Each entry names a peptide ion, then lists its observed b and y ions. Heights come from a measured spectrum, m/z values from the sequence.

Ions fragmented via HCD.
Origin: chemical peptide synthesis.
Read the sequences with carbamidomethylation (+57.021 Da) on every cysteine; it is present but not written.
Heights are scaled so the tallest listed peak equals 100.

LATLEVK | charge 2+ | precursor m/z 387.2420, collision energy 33
pic 147.113 intensité 52 y(1)
pic 185.128 intensité 44 b(2)
pic 246.181 intensité 100 y(2)
pic 286.176 intensité 11 b(3)
pic 375.224 intensité 34 y(3)
pic 488.308 intensité 33 y(4)
pic 589.356 intensité 90 y(5)
pic 660.393 intensité 80 y(6)

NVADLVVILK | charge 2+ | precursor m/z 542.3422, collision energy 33
pic 147.113 intensité 9 y(1)
pic 214.119 intensité 50 b(2)
pic 260.197 intensité 15 y(2)
pic 285.156 intensité 10 b(3)
pic 373.281 intensité 26 y(3)
pic 400.183 intensité 3 b(4)
pic 472.349 intensité 22 y(4)
pic 571.418 intensité 14 y(5)
pic 684.502 intensité 14 y(6)
pic 799.529 intensité 28 y(7)
pic 870.566 intensité 100 y(8)
pic 969.634 intensité 2 y(9)

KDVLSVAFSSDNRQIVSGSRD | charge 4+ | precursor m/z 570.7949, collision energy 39
pic 134.045 intensité 22 y(1)
pic 244.129 intensité 10 b(2)
pic 343.198 intensité 13 b(3)
pic 357.213 intensité 5 b(7)²⁺
pic 434.199 intensité 15 y(4)
pic 456.282 intensité 8 b(4)
pic 509.275 intensité 5 y(9)²⁺
pic 521.231 intensité 74 y(5)
pic 523.253 intensité 4 y(14)³⁺
pic 543.314 intensité 24 b(5)
pic 566.297 intensité 67 y(10)²⁺
pic 620.300 intensité 36 y(6)
pic 623.810 intensité 16 y(11)²⁺
pic 642.382 intensité 31 b(6)
pic 667.326 intensité 32 y(12)²⁺
pic 710.365 intensité 4 b(13)²⁺
pic 710.842 intensité 100 y(13)²⁺
pic 713.419 intensité 29 b(7)
pic 733.384 intensité 11 y(7)
pic 774.394 intensité 9 b(14)²⁺
pic 784.377 intensité 41 y(14)²⁺
pic 819.895 intensité 17 y(15)²⁺
pic 860.488 intensité 4 b(8)
pic 861.442 intensité 11 y(8)